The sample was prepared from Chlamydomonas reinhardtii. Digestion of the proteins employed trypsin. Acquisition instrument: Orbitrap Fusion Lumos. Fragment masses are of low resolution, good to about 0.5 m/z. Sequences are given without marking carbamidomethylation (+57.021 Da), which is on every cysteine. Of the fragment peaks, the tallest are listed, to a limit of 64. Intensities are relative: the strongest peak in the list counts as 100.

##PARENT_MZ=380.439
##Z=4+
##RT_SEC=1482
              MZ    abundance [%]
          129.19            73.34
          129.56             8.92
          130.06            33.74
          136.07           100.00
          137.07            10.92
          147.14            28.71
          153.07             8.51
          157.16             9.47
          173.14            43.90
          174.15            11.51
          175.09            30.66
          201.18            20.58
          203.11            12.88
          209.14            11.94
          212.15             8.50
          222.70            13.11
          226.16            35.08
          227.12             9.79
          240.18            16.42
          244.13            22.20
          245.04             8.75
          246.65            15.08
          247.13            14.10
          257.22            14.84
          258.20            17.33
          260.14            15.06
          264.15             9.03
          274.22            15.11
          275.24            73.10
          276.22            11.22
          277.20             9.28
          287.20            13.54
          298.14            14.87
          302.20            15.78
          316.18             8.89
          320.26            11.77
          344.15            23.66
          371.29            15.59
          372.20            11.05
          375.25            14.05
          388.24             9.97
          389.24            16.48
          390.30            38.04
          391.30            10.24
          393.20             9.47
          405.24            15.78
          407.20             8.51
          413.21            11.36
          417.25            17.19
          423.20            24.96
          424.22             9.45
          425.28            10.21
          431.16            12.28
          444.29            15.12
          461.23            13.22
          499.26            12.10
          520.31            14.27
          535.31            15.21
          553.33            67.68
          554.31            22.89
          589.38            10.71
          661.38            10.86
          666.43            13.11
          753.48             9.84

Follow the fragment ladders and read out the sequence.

The precursor at m/z 380.439, charge 4+, has a neutral mass of 1517.727 Da.

y series (read from the C-terminus; start 19.018, water plus a proton):
y1 147.14: +128.12 = K/Q
y2 275.24: +128.10 = K/Q
y3 390.30: +115.06 = D
y4 553.33: +163.03 = Y
y5 666.43: +113.10 = L/I
y6 753.48: +87.05 = S
MH+ - last y ion: 765.25 = unidentified residues

Beginning at a proton (1.007), read the b ions from the N-terminus:
b2 260.14: +259.13 = a gap that may be C(+57.02) + V, or K/Q + M (this step gives no order)
b3 423.20: +163.06 = Y
b4 520.31: +97.11 = P

The complement of y 753.48 lies 245.95 from b 520.31: a gap that may be D + M, or F + V, or M(+15.99) + V (this step gives no order)

Together the steps give <259.13>YP<245.95>SLYD(K/Q)(K/Q), with each open stretch written as its mass. I and L are not distinguished.

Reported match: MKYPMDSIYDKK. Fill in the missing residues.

259.13 = MK (calculated 259.135)
245.95 = MD (calculated 246.067)
Its calculated mass is 1517.726 Da, and the precursor gives 1517.727.

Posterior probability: 0.99
What each peak is:
| m/z | ion |
|---|---|
| 136.07 | Y immonium |
| 129.19 | y_1-H2O |
| 275.24 | y_2 |
| 553.33 | y_4 |
| 390.30 | y_3 |
| 147.14 | y_1 |
| 423.20 | b_3 |
| 554.31 | y_4 M+1 |
| 258.20 | y_2-NH3 |
| 405.24 | b_3-H2O |
| 535.31 | y_4-H2O |
| 260.14 | b_2 |
| 257.22 | y_2-H2O |
| 520.31 | b_4 |
| 666.43 | y_5 |
| 391.30 | y_3 M+1 |
| 753.48 | y_6 |
| 424.22 | b_3 M+1 |
| 212.15 | b_3^2+ |